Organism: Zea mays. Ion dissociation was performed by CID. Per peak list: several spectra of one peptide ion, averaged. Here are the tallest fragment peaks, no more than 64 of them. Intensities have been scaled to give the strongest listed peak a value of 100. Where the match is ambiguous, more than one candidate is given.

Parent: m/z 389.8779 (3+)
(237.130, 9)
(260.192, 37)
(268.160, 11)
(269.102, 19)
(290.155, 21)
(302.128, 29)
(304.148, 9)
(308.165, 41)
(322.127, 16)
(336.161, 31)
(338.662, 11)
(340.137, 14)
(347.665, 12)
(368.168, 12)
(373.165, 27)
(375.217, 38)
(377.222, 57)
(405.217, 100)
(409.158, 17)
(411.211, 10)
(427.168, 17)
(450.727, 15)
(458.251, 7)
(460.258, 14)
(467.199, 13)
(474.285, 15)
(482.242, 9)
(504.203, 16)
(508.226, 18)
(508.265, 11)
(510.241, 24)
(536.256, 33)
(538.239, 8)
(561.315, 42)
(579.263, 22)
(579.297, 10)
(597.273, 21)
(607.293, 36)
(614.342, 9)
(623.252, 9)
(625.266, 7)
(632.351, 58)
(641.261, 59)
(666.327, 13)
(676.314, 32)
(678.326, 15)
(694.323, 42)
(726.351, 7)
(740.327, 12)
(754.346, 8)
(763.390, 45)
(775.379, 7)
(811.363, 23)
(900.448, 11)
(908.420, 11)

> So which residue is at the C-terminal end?
K (lysine).

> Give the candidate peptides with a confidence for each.
PAVHMASVDLK (99%)

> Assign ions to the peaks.
mz,ion
237.130,int VH
260.192,y2
268.160,b3
269.102,int HM
302.128,int SVD
304.148,b6++
308.165,y6-NH3++
338.662,b7-H2O++
340.137,int HMA
347.665,b7++
368.168,int VHM
373.165,int ASVD
375.217,y3
377.222,a4
405.217,b4
427.168,int HMAS
450.727,y8++
474.285,y4
508.265,a5
536.256,b5
561.315,y5
579.297,a6
607.293,b6
614.342,y6-H2O
632.351,y6
666.327,a7
676.314,b7-H2O
694.323,b7
763.390,y7
775.379,b8-H2O
900.448,y8
908.420,b9

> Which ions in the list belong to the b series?
b3, b4, b5, b6, b7 and b9.

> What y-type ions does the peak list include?
y2, y3, y4, y5, y6, y7 and y8.

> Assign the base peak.
That peak, m/z 405.217, is b4: the first 4 residues (PAVH), charge 1+.